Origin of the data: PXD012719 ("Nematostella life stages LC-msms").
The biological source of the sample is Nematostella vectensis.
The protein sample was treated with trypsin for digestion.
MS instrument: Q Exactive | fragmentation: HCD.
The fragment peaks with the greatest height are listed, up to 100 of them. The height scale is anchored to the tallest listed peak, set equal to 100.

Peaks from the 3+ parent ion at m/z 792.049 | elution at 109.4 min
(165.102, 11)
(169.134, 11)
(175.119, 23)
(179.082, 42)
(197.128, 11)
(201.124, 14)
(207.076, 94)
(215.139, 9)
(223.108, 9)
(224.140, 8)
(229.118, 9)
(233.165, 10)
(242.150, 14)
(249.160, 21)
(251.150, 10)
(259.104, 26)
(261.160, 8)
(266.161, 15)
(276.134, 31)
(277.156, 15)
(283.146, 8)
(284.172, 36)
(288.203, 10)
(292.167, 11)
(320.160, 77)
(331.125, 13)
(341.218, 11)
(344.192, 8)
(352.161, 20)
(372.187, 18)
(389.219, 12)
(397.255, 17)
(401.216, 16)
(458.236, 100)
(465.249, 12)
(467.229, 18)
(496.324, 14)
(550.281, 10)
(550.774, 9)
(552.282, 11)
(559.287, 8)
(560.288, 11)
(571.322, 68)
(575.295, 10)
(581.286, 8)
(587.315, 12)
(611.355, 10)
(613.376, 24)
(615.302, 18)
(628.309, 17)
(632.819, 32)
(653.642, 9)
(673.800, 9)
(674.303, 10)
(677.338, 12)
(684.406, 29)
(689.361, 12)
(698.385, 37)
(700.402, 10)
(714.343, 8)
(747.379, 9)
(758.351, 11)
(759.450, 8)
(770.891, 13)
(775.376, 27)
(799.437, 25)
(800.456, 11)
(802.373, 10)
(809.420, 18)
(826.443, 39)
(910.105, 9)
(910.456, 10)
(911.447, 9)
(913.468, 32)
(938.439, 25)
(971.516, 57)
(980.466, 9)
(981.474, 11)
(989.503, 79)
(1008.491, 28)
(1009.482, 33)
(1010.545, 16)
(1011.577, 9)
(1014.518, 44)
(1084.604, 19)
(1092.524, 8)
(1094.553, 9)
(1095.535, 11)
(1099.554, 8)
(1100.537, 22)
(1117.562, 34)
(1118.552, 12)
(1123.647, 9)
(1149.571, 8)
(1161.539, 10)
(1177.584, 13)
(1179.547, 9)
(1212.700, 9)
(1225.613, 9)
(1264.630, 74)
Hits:
1) VDHLYFYATSYTNDILGPER, probability 99%
Modified residues: none; Calculated monoisotopic mass: 2373.1277 Da; Explained intensity: 33%; Backbone bonds with an ion: 16 of 19; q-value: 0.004; Observed mass: 2373.125 Da; Stretches of unproven order: V1-H3, P18-E19
Peak assignments:
m/z 175.119: y1
m/z 401.216: y3
m/z 458.236: y4
m/z 571.322: y5
m/z 684.406: y6
m/z 799.437: y7
m/z 913.468: y8
m/z 1014.518: y9
m/z 1177.584: y10
m/z 1264.630: y11
m/z 632.819: y11^2
m/z 352.161: b3
m/z 465.249: b4
m/z 628.309: b5
m/z 775.376: b6
m/z 938.439: b7
m/z 1009.482: b8
m/z 277.156: y5-18^2
m/z 1092.524: b9-18
m/z 1179.547: b10-18
m/z 747.379: a6
m/z 331.125: int TND